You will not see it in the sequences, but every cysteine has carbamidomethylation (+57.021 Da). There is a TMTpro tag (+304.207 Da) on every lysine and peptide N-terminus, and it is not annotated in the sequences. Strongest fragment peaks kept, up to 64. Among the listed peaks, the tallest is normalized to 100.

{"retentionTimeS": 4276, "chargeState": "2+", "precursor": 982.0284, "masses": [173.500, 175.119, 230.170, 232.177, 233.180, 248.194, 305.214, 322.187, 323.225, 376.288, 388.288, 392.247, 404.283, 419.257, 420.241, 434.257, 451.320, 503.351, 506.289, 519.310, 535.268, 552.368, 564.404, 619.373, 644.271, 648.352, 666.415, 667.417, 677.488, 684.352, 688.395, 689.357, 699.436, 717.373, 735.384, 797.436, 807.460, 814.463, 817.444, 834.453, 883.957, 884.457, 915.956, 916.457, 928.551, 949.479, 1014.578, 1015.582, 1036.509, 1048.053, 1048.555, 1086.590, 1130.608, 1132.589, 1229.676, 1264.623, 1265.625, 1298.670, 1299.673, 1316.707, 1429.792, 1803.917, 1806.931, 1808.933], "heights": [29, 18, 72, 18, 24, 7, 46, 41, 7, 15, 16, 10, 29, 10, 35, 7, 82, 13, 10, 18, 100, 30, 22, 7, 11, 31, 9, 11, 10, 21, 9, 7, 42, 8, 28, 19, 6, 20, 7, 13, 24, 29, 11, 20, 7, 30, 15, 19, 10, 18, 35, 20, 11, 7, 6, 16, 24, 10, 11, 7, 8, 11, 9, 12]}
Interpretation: DDISVDSLDFTK
Probability: 0.99
PTMs: only the fixed ones
Chemical formula: C74[13C]14H141N15[15N]4O30
Share of listed intensity explained: 45%
Backbone bonds with an ion: 11 of 11
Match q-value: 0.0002
From protein: Serine/threonine-protein phosphatase 2A 55 kDa regulatory subunit B gamma isoform (Ppp2r2c, P97888)
Organism: Rattus norvegicus
Order not fixed by the main ion series: none
Ion assignments: y1 (451.32) | y2 (552.37) | y3 (699.44) | y4 (814.46) | y6 (1014.58) | b1 (420.24) | b2 (535.27) | b3 (648.35) | b4 (735.38) | b5 (834.45) | b6 (949.48) | b7 (1036.51) | b9 (1264.62) | y4-NH3 (797.44) | y9-NH3 (1298.67) | b4-H2O (717.37) | a1 (392.25) | cleaved tag (305.21) | b9 13C (1265.63) | y9-NH3 13C (1299.67)

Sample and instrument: The biological material was derived from Rattus norvegicus. The sample: material: whole brain. Digestion protease: trypsin. Note that the data were acquired on Orbitrap Fusion with HCD fragmentation.